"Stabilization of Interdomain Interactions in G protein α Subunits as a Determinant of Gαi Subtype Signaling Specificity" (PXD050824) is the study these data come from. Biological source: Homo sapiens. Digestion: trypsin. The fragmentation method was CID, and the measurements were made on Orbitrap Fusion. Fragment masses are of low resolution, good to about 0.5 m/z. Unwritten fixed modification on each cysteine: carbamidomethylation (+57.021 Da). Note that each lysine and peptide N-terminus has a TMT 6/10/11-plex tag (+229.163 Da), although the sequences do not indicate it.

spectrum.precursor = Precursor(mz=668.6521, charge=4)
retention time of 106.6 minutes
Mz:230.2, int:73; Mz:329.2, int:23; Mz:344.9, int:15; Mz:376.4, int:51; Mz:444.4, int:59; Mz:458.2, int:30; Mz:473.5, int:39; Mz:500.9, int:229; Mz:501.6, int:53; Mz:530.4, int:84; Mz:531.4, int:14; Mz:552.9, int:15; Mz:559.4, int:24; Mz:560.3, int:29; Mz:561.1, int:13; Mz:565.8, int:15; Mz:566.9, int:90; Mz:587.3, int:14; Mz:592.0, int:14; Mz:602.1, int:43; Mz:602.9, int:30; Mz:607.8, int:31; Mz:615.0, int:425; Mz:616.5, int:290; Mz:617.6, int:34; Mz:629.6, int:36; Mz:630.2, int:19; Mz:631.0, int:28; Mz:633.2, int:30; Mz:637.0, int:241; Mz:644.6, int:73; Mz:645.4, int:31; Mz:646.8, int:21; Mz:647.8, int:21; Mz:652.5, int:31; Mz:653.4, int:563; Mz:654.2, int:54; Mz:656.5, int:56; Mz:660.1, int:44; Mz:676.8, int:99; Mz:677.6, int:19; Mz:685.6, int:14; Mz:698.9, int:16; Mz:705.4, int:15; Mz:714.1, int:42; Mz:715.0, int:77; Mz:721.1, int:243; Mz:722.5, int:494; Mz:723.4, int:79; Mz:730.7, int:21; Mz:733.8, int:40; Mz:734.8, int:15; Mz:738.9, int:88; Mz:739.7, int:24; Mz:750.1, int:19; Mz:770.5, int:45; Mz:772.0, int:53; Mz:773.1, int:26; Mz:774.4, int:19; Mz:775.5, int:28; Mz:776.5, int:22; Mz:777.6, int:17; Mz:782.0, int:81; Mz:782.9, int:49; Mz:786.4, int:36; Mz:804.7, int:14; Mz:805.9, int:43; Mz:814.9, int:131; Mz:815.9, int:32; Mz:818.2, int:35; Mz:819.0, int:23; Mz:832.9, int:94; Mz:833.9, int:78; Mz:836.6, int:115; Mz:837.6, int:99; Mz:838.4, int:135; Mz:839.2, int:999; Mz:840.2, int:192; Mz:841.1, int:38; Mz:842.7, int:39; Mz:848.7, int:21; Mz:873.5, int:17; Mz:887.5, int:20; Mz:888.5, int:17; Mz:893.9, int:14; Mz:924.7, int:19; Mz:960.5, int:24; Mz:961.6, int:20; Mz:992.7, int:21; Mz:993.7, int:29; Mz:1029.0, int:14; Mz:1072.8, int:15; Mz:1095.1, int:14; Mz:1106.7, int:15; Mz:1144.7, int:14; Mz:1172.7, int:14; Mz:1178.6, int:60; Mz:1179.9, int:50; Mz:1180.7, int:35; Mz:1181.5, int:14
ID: VEGEMKVPDVEIKGPK
Est. probability: 99%
Mods: only the fixed ones
Precursor mass error: -0.3 ppm
Matched intensity: 35%
Bond coverage: 12 of 15
From protein: Neuroblast differentiation-associated protein AHNAK (AHNAK, Q09666)
Protein positions: 1220-1235
Organism: Homo sapiens
Measured neutral mass: 2670.579 Da
Residues the ladder does not order: G3-E4, P8-D9, I12-K13
Fragment annotation: y1 at 376.4; y2 at 473.5; y3 at 530.4; y5(2+) at 500.9; y7(2+) at 615.0; y9(2+) at 721.1; y10(2+) at 770.5; y12(3+) at 676.8; y14(3+) at 738.9; y15(3+) at 782.0; b1 at 329.2; b2 at 458.2; b5 at 775.5; b6(2+) at 566.9; b7(2+) at 616.5; b9(2+) at 722.5; b10(2+) at 772.0; b11(2+) at 836.6; y3+i at 531.4